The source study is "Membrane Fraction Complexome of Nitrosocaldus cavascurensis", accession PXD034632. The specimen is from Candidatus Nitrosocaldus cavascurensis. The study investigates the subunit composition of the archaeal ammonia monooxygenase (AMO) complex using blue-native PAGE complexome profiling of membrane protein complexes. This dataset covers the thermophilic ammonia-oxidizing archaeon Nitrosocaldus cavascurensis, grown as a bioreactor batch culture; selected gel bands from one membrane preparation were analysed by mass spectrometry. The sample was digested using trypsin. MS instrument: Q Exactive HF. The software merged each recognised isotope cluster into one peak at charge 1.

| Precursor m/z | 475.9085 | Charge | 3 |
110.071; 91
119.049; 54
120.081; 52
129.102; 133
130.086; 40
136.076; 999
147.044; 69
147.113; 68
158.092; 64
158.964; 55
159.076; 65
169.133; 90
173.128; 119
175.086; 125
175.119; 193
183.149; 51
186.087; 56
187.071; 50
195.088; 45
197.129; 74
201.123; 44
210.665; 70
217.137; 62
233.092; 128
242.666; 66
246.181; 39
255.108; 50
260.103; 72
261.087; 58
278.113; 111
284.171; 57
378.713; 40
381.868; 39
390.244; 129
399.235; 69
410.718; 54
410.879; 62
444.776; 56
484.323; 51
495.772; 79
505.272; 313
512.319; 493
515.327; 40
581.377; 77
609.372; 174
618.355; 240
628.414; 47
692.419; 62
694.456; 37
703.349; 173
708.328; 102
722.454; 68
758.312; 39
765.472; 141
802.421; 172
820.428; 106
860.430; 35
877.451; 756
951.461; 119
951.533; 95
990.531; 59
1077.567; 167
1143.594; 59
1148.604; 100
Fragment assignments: {"136.076": "Y immonium", "158.092": "y1-NH3", "159.076": "int AS", "173.128": "int SI-CO", "175.119": "y1", "186.087": "int NA", "201.123": "int SI", "260.103": "b2-H2O", "261.087": "b2-NH3", "278.113": "b2", "390.244": "y3", "410.718": "y6++", "495.772": "y8++", "505.272": "y4", "618.355": "y5", "802.421": "y6-H2O", "820.428": "y6", "860.430": "y7-NH3", "877.451": "y7", "990.531": "y8", "1077.567": "y9", "1148.604": "y10"}
Sequences that fit:
- YNASIGW(ox)IDSKR	0.90
Molecular formula: C63H96N18O20; Matched intensity: 53%; Bond coverage: 9 of 11; Protein match: Peptide/opine/nickel ABC uptake transporter, substrate-binding protein (NCAV_0776, A0A2K5AQR5); Precursor neutral mass: 1424.704 Da